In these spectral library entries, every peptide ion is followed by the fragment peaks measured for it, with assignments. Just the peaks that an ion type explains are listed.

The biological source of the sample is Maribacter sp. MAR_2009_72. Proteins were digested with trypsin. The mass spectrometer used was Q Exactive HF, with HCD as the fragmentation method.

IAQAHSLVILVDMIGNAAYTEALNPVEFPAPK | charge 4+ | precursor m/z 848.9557
243.109 9 internal GNA
244.166 28 y2
247.073 4 internal DM
257.125 3 internal NAA
265.119 3 internal YT
302.133 5 internal TEA
311.171 3 internal NPV
314.144 6 internal GNAA
315.202 4 y3
326.171 6 internal PVE
328.187 25 internal LVD
346.143 3 internal VDM
410.737 6 b8++
412.256 42 y4
440.216 2 internal NPVE
441.273 9 internal ILVD
442.747 16 y8++
459.229 2 internal LVDM
467.280 24 b9++
473.243 4 internal PVEF
499.770 4 y9++
523.822 25 b10++
559.325 29 y5
573.356 13 b11++
590.310 4 b6-H2O
608.315 7 b6
630.869 25 b12++
641.331 7 internal PVEFPA
670.360 4 y6-H2O
688.367 20 y6
696.396 3 b13++
721.404 12 b7
787.438 9 y7
820.469 62 b8
866.485 3 y8-H2O
873.983 11 b17++
884.488 100 y8
933.552 93 b9
936.468 3 y18-NH3++
981.499 4 y9-NH3
998.530 46 y9
1001.514 3 y19++
1111.616 20 y10
1145.706 12 b11
1182.653 19 y11
1260.734 29 b12
1294.661 2 y12-NH3
1311.695 12 y12
1391.771 10 b13
1412.743 20 y13
1504.857 3 b14
1575.808 14 y14
1646.847 6 y15
Confidence: secure

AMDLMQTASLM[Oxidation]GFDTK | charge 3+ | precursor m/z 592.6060
129.102 78 y1-H2O
130.086 21 y1-NH3
147.113 48 y1
173.091 13 y3-H2O++
175.090 100 a2
203.085 42 b2
230.149 10 y2-H2O
248.160 67 y2
318.112 68 b3
363.188 19 y3
388.182 14 internal QTAS
403.200 10 a4
431.196 36 b4
467.159 17 internal M[Oxidation]GFD
510.254 18 y4
562.232 17 b5
567.277 78 y5
650.316 37 y6-CH4SO
714.313 74 y6
763.401 17 y7-CH4SO
773.335 10 b7-H2O
827.397 25 y7
850.432 46 y8-CH4SO
896.410 10 y8-H2O
914.428 63 y8
985.464 30 y9
1022.517 17 y10-CH4SO
1068.496 10 y10-H2O
1086.512 23 y10
Confidence: secure